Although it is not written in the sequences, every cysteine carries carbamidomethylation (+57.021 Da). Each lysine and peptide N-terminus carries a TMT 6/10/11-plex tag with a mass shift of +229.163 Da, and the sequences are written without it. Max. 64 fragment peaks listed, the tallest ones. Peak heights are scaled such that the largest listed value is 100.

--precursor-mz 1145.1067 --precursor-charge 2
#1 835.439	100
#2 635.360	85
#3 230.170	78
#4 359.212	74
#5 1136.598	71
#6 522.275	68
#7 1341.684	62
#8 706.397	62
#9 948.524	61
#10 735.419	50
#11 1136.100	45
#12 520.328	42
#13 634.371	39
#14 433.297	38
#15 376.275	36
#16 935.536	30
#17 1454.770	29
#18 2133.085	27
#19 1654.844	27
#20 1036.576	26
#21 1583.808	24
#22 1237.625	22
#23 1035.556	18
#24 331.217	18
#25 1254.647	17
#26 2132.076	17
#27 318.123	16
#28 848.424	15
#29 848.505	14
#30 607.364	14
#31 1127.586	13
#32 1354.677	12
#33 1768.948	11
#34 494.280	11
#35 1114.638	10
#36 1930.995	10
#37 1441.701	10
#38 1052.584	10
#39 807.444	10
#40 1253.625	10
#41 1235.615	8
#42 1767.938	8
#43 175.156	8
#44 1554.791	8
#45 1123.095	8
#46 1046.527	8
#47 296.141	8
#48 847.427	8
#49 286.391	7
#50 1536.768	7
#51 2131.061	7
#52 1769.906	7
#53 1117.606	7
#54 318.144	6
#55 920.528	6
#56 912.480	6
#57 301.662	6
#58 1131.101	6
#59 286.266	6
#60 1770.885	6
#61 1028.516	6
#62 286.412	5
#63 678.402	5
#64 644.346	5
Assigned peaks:
376.275  y1
433.297  y2
520.328  y3
634.371  y4
735.419  y5
848.505  y6
935.536  y7
1036.576  y8
1254.647  y9
1341.684  y10
1454.770  y11
1583.808  y12
1654.844  y13
1767.938  y14
1930.995  y15
359.212  b1
522.275  b2
635.360  b3
706.397  b4
835.439  b5
948.524  b6
1035.556  b7
1253.625  b8
1354.677  b9
1441.701  b10
1554.791  b11
1237.625  y9-NH3
1235.615  b8-H2O
1536.768  b11-H2O
331.217  a1
494.280  a2
607.364  a3
678.402  a4
807.444  a5
920.528  a6
1136.100  parent-H2O(2+)
1136.598  parent-NH3(2+)
230.170  tag ion
1768.948  y14 isotope
Putative IDs:
* EYLAEISW(diox)TSLTNSGK | 90%
Molecular formula: C96[13C]8H163N21[15N]2O34 | Backbone bonds with an ion: 15 of 15 | Protein match: DUF4198 domain-containing protein (DQK91_18590, A0A6P1ZCS2) | Location: 81-96 | Taxon: Oceanidesulfovibrio marinus | Precursor neutral mass: 2288.199 Da

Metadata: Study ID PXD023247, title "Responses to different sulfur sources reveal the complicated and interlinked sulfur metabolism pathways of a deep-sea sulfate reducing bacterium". Origin (species): Oceanidesulfovibrio marinus. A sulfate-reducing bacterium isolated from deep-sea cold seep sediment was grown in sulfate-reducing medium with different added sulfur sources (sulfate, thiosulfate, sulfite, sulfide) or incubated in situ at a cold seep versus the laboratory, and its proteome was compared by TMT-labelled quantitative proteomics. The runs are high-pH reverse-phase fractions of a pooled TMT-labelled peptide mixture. Enzyme used for proteolysis: trypsin. The instrument in this experiment was Q Exactive Plus; ions were fragmented by HCD.